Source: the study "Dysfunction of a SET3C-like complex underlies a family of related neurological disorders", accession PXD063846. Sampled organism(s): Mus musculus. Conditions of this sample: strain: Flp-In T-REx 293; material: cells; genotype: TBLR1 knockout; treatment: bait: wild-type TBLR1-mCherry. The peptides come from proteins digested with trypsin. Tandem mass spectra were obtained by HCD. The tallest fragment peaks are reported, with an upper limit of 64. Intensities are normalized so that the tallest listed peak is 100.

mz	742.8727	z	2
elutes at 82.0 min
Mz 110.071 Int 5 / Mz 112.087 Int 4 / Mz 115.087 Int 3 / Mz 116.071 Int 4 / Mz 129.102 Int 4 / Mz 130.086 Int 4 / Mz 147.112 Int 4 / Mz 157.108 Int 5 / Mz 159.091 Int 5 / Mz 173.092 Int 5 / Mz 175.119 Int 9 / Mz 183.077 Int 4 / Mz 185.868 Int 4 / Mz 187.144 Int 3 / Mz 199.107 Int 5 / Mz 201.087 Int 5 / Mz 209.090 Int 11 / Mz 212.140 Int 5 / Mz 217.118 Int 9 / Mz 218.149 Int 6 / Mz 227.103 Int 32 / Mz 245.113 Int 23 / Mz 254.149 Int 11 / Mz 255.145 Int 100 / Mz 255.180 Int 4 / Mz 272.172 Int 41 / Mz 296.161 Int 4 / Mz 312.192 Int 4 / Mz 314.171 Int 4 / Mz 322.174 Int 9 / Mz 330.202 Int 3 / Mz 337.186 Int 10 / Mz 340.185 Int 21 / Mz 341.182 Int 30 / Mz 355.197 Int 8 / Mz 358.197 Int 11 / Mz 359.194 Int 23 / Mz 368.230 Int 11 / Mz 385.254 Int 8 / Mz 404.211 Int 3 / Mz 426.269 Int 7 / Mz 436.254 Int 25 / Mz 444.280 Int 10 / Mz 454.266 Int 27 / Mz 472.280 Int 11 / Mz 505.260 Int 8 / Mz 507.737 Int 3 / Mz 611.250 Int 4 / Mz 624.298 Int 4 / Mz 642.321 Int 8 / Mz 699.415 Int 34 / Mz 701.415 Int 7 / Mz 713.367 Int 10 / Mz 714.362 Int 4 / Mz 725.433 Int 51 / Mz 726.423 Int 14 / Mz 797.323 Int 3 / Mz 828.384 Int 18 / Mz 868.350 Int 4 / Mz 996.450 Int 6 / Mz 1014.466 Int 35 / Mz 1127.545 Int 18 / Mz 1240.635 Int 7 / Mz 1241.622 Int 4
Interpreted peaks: y1 at 147.112 | y2 at 218.149 | y4 at 404.211 | y5 at 505.260 | y6 at 642.321 | y7 at 713.367 | y8 at 828.384 | y9 at 1014.466 | y9²⁺ at 507.737 | y10 at 1127.545 | y11 at 1240.635 | b2 at 245.113 | b3 at 358.197 | y1-H2O at 129.102 | y1-NH3 at 130.086 | y9-H2O at 996.450 | b2-H2O at 227.103 | b3-H2O at 340.185 | a1 at 116.071 | a2 at 217.118 | a3 at 330.202 | immonium H at 110.071 | immonium W at 159.091
Matches:
1. (ac)-TTIIWDAHTGEAK - 0.85
Calculated monoisotopic mass: 1483.7307 Da
Matched intensity: 31%
Cleavages seen: 10 of 12
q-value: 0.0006
Stretches of unproven order: T1-T2, G10-E11